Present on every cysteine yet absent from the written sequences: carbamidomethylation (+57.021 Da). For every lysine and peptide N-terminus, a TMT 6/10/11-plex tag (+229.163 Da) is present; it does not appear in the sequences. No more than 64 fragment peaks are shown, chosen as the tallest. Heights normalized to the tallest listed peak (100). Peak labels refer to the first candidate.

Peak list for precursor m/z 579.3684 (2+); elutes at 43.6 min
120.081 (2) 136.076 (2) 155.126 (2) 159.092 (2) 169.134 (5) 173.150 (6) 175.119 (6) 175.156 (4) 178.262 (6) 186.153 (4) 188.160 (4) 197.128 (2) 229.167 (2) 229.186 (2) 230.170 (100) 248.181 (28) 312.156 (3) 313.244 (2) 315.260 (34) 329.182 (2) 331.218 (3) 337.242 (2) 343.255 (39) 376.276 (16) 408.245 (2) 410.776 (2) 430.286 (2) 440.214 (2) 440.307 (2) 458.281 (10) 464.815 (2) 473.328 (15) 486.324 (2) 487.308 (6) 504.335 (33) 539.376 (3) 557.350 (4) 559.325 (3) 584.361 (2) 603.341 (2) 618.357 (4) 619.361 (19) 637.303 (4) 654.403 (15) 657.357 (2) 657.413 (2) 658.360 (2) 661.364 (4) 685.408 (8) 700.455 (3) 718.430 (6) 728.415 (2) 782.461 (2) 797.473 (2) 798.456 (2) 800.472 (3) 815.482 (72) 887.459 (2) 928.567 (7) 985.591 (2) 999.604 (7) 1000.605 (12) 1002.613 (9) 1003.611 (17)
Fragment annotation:
cleaved tag: 230.17
a1: 315.26
b1: 343.26
y1: 376.28
y6++: 408.25
b2: 430.29
y2: 473.33
y4: 657.41
b5: 685.41
b6: 782.46
y6-H2O: 797.47
y6-NH3: 798.46
y6: 815.48
Possible sequences: {"LSASPPK": 0.55, "ILGGDPK": 0.30}
The fragments do not clearly separate these candidates.

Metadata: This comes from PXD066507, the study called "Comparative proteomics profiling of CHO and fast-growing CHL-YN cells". Sample: Cricetulus griseus. RIPA lysis, DTT/iodoacetamide, SP3 cleanup, on-bead trypsin digestion, TMT10plex labelling, pooling, basic reversed-phase fractionation into 24 fractions; nanoLC C18 90 min gradient, Orbitrap Fusion Lumos, data-dependent top-15 HCD MS2. Sample details: tmt channels: CHO-K1-IgG cells, CHL-YN-IgG cells, lung tissue (triplicates); fraction: 12. Cleavage enzyme: trypsin. Fragmentation: HCD; instrument: Orbitrap Fusion Lumos.